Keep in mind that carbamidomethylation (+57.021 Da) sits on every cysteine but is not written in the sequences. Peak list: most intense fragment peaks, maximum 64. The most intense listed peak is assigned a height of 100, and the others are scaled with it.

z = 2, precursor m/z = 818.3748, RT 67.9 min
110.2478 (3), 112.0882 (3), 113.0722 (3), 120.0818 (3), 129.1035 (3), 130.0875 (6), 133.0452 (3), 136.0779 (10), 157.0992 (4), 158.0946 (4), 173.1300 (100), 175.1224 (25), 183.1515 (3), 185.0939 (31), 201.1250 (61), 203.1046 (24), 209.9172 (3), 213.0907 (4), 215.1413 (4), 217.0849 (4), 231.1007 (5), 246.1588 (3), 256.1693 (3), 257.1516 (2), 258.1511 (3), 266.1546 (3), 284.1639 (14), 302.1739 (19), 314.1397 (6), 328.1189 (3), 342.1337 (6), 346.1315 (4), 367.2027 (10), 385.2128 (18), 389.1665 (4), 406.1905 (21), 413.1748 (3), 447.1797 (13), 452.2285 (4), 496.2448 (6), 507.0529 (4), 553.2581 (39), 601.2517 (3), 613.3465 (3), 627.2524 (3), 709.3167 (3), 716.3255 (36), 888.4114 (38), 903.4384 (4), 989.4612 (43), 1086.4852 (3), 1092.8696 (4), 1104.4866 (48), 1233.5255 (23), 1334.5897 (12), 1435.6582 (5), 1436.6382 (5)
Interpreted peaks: 175.1224 -> y1, 246.1588 -> y2, 406.1905 -> y3, 553.2581 -> y4, 716.3255 -> y5, 888.4114 -> y7, 989.4612 -> y8, 1104.4866 -> y9, 1233.5255 -> y10, 1334.5897 -> y11, 201.1250 -> b2, 302.1739 -> b3, 158.0946 -> y1-NH3, 389.1665 -> y3-NH3, 1086.4852 -> y9-H2O, 709.3167 -> y12-H2O++, 284.1639 -> b3-H2O, 385.2128 -> b4-H2O, 173.1300 -> a2, 185.0939 -> internal TT-H2O, 203.1046 -> internal TT, 213.0907 -> internal TE-H2O, 215.1413 -> internal LT, 217.0849 -> internal DT, 231.1007 -> internal TE, 447.1797 -> internal TTED, 112.0882 -> imm R-NH3, 120.0818 -> imm F, 133.0452 -> imm C(cam), 136.0779 -> imm Y
What it could be:
- SLTTEDTATYFCAR	firm
Modified residues: only the fixed ones; Elemental formula: C69H106N18O26S; Bonds covered: 11 of 13; Neutral mass: 1634.735 Da; Termini: one end was not made by the enzyme; Stretches of unproven order: S1-L2, A8-T9

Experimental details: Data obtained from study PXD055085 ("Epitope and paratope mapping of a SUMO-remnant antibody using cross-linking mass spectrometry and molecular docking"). The sample material stems from Oryctolagus sp. 'Rabbit_OD'. Antibody denatured in SDC/TCEP, alkylated with chloroacetamide, digested with various proteases (trypsin, chymotrypsin, LysC, GluC, AspN, others); antibody-peptide complexes cross-linked with DSS, DSSO or TBDSPP; nanoLC-MS/MS on Orbitrap instruments, some with FAIMS. Experimental condition: material: purified SUMO-remnant antibody; treatment: cross-linked with NQTGG peptide (DSS). Peptides were produced with trypsin as the protease.